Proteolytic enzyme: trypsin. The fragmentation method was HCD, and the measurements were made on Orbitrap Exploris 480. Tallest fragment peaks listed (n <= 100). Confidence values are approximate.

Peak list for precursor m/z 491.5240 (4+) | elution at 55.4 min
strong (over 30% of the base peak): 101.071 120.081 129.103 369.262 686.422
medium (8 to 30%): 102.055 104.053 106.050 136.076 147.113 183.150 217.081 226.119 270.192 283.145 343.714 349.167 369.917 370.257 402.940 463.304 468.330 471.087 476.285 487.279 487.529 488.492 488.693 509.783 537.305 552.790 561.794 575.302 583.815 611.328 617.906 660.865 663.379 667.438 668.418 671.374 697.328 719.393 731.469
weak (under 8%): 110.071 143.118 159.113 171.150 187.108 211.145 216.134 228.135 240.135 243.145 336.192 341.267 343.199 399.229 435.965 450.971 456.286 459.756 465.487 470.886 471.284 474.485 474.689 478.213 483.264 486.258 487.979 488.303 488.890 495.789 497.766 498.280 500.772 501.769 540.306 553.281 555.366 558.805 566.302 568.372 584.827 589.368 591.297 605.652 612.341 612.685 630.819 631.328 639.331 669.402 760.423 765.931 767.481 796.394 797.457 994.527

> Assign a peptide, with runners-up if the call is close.
KVDIKEFASMQPLSNKK 99%

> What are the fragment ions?
y1-H2O = 129.10 | y6 = 686.42 | imm. F = 120.08 | imm. Q = 101.07 | y4 = 476.29 | imm. M = 104.05 | y6^2 = 343.71 | imm. E = 102.06 | b9^2 = 509.78 | y1 = 147.11 | b10^2 = 575.30 | y5 = 589.37 | y7-NH3 = 797.46 | b2-NH3 = 211.15 | DIKE internal = 486.26 | b10-H2O^2 = 566.30 | b3 = 343.20 | y7-NH3^2 = 399.23 | b11^2 = 639.33 | b4 = 456.29 | b11-NH3^2 = 630.82